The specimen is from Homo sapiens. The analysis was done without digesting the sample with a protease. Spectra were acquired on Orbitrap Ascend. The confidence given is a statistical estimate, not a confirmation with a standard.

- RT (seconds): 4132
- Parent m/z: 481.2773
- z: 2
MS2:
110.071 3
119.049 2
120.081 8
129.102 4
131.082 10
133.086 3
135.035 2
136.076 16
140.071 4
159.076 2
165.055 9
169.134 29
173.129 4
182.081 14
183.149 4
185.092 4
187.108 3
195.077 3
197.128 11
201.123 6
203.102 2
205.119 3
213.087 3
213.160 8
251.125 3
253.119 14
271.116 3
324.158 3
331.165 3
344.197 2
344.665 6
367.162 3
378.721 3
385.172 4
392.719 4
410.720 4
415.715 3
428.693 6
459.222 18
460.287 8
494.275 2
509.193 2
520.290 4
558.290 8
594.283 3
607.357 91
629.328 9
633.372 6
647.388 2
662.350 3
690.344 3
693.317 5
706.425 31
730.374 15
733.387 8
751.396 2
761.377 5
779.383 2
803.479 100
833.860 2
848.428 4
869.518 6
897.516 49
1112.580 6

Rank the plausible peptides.
SAPVFTRAL
Chance of being right: 99%

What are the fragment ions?
120.081 -> F immonium, 131.082 -> a2+, 159.076 -> b2+, 169.134 -> internal PV-CO, 197.128 -> internal PV, 344.197 -> internal PVF, 460.287 -> y4+, 607.357 -> y5+, 706.425 -> y6+, 803.479 -> y7+

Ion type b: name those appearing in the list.
b2.

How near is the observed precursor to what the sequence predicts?
m/z (calc) = 481.2769; error = +0.8 ppm.

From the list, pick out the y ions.
y4, y5, y6 and y7.

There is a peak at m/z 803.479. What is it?
The ion observed at m/z 803.479 is y7+. It represents the last 7 residues (PVFTRAL), charge 1+.